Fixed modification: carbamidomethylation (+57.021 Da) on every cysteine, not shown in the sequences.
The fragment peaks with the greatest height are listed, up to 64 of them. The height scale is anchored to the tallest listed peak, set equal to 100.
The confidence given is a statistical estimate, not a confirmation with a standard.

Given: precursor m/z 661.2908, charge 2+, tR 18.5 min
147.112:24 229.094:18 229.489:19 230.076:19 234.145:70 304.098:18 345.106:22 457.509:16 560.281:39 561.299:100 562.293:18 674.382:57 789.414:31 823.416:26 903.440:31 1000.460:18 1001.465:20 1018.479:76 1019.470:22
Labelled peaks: y1 +K (147.112); y2 +S (234.145); y5 +NNV (561.299); y6 +I (674.382); y7 +D (789.414); y8 +N (903.440); y9 +D (1018.479); b3 +DGM (304.098); y9-H2O (1000.460); y9-NH3 (1001.465); internal NN (229.094); internal DN (230.076); internal DND (345.106)
First choice: DGMDNDINNVSK
Assignment confidence: very high
Runners-up: none found
PTMs: none | Molecular formula: C51H84N16O23S | Theoretical neutral mass: 1320.5616 Da | Precursor error: +4.1 ppm | Share of listed intensity explained: 78% | Bond coverage: 7 of 11 | Order not fixed by the main ion series: D1-M3, N8-V10

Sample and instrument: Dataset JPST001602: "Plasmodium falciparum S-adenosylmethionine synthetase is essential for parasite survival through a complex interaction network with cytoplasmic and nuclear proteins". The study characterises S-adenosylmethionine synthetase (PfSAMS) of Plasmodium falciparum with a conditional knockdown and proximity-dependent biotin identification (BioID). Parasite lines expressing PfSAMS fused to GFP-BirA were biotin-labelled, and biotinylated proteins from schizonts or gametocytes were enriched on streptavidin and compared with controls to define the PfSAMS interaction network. Sample details: organism: Plasmodium falciparum; strain: NF54; extract: streptavidin pull-down of biotinylated proteins; method: nanoLC-MS/MS Orbitrap Exploris 480 DDA positive mode. The protease used was trypsin. Fragment ions were generated by HCD.